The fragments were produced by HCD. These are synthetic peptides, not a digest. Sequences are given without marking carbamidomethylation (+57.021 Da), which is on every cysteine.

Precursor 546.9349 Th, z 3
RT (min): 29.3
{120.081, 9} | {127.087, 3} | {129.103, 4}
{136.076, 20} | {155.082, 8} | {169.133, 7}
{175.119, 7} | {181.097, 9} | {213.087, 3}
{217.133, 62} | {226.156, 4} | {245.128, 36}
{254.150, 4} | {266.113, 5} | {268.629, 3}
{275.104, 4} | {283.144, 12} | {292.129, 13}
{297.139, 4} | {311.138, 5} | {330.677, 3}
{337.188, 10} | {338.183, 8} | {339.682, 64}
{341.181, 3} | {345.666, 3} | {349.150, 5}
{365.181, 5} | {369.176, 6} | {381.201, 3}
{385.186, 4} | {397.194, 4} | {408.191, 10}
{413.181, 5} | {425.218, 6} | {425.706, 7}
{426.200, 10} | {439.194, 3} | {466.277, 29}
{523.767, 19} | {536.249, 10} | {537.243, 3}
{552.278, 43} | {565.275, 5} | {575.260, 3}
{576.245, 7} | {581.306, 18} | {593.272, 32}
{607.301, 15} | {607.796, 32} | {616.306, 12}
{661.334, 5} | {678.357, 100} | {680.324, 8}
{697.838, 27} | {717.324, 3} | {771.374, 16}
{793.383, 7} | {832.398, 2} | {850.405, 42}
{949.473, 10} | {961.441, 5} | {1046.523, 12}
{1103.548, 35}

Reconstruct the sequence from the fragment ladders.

The precursor appears at m/z 546.9349 with charge 3+; its neutral mass is 1637.783 Da.

Here is the y series, read from the C-terminus and starting from water plus a proton (19.018):
y1 175.119: +156.101 = R
y2 338.183: +163.064 = Y
y3 466.277: +128.094 = K
y4 581.306: +115.029 = D
y5 678.357: +97.051 = P
y6 793.383: +115.026 = D
y7 850.405: +57.022 = G
y8 949.473: +99.068 = V
y9 1046.523: +97.050 = P
y10 1103.548: +57.025 = G
Interval from the last y ion to the full peptide (MH+): 535.24 = an unresolved gap

Take a proton (1.007) as the start and read the b series from the N-terminus:
b2 245.128: +244.121 = a gap consistent with F + P, or L/I + M
b3 408.191: +163.063 = Y
b4 536.249: +128.058 = Q
b5 593.272: +57.023 = G
b 961.441: +368.169 = an unresolved gap

Putting the steps together: <244.121>YQGPVGDPDKYR. This is not a full sequence.

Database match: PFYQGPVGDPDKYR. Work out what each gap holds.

244.121 Da is PF, whose residues add up to 244.121.
Total: 1637.784 Da calculated, 1637.783 Da from the precursor.

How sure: 99%
Peak identities: 175.119 is y1, 338.183 is y2, 466.277 is y3, 581.306 is y4, 678.357 is y5, 339.682 is y5^2, 793.383 is y6, 397.194 is y6^2, 850.405 is y7, 425.706 is y7^2, 949.473 is y8, 1046.523 is y9, 523.767 is y9^2, 1103.548 is y10, 552.278 is y10^2, 616.306 is y11^2, 697.838 is y12^2, 771.374 is y13^2, 245.128 is b2, 408.191 is b3, 536.249 is b4, 593.272 is b5, 961.441 is b9, 661.334 is y5-17, 330.677 is y5-18^2, 832.398 is y7-18, 607.301 is y11-18^2, 607.796 is y11-17^2, 575.260 is b5-18, 576.245 is b5-17, 217.133 is a2, 565.275 is a5, 127.087 is internal GP-28, 155.082 is internal GP, 213.087 is internal DP, 254.150 is internal GPV, 283.144 is internal FY-28, 292.129 is internal YQ, 311.138 is internal FY, 341.181 is internal PDK, 349.150 is internal YQG, 369.176 is internal PVGD, 439.194 is internal FYQ, 120.081 is immonium F, 136.076 is immonium Y